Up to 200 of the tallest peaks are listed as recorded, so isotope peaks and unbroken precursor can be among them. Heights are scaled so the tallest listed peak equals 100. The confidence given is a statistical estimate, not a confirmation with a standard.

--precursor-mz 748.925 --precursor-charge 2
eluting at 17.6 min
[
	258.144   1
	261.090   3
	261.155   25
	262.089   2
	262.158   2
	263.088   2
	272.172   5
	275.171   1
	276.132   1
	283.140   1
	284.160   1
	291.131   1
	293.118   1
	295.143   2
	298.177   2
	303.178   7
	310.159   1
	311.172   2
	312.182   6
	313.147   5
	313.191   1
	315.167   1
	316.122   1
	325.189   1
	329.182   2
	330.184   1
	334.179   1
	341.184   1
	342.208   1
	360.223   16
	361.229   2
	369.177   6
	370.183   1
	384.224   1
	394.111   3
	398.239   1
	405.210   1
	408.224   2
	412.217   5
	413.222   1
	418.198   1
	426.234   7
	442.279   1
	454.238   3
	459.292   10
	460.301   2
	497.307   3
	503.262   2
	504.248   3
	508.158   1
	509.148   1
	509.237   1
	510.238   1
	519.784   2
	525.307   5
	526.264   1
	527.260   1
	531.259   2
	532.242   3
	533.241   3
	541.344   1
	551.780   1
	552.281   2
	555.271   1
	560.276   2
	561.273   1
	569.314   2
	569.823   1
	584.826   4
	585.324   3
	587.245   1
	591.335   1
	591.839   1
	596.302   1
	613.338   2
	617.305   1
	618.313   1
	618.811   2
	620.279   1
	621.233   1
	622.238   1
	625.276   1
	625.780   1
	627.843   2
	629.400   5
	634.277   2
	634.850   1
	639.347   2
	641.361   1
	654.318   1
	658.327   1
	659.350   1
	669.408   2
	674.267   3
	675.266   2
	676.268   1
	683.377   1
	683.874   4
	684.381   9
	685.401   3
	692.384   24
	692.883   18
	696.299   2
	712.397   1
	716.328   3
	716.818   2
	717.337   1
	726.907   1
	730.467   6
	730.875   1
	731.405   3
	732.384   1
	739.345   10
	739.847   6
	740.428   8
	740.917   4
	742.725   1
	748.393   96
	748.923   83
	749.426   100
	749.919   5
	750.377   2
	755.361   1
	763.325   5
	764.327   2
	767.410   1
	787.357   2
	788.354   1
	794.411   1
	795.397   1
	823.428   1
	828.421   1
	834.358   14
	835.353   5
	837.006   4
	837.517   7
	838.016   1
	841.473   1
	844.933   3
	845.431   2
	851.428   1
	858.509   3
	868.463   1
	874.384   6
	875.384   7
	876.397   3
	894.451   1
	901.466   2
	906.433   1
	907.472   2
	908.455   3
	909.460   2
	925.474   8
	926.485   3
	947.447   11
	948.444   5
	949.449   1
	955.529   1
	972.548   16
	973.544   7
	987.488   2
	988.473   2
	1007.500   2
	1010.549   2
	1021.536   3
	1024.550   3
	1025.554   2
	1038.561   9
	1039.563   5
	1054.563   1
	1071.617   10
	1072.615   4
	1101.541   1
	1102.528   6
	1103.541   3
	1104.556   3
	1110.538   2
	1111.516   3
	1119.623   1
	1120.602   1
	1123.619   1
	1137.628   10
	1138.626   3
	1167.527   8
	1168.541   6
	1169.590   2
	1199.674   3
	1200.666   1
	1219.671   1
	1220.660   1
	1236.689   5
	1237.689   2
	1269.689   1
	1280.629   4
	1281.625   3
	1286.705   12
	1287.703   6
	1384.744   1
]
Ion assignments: 261.16 is y2+; 360.22 is y3+; 459.29 is y4+; 629.40 is y6+; 858.51 is y8+; 972.55 is y9+; 1071.62 is y10+; 1199.67 is y11+; 1286.71 is y12+; 692.38 is y13++; 298.18 is b3+; 426.23 is b4+; 525.31 is b5+; 639.35 is b6+; 767.41 is b7+; 868.46 is b8+; 925.47 is b9+; 1038.56 is b10+; 1137.63 is b11+; 1236.69 is b12+; 841.47 is y8-NH3+; 955.53 is y9-NH3+; 591.34 is y11-H2O++; 1269.69 is y12-NH3+; 634.85 is y12-H2O++; 683.38 is y13-H2O++; 683.87 is y13-NH3++; 408.22 is b4-H2O+; 851.43 is b8-NH3+; 907.47 is b9-H2O+; 908.46 is b9-NH3+; 1021.54 is b10-NH3+; 1119.62 is b11-H2O+; 1120.60 is b11-NH3+; 1219.67 is b12-NH3+; 398.24 is a4+; 497.31 is a5+; 748.92 is p++; 315.17 is int(SQV); 412.22 is int(PSQV); 526.26 is int(PSQVN); 654.32 is int(PSQVNQ); 262.16 is y2+ iso1; 361.23 is y3+ iso1; 413.22 is int(PSQV) iso1; 591.84 is y11-H2O++ iso1; 692.88 is y13++ iso1; 749.43 is p++ iso1; 909.46 is b9-NH3+ iso1; 926.49 is b9+ iso1; 973.54 is y9+ iso1; 1039.56 is b10+ iso1; 1072.62 is y10+ iso1; 1138.63 is b11+ iso1; 1237.69 is b12+ iso1; 1287.70 is y12+ iso1
Likeliest peptide: LPSQVNQTGIVVNK
Assignment confidence: very strong
Formula: C65H113N19O21; Monoisotopic mass: 1495.8358 Da; Bond coverage: 12 of 13; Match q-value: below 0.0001; Neutral mass: 1495.835 Da; Residues whose order the peaks leave open: N13-K14

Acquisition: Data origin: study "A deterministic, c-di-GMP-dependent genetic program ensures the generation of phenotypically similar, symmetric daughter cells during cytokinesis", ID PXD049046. The biological source of the sample is Myxococcus xanthus. Experimental condition: material: cells; treatment: biotin 100 µM and cephalexin 35 µg/ml; time: 4 h; medium: 1% CTT liquid medium; extract: streptavidin enrichment of biotinylated proteins, on-bead tryptic digest. Digest: trypsin. Recorded with HCD fragmentation (instrument: Orbitrap Exploris 480).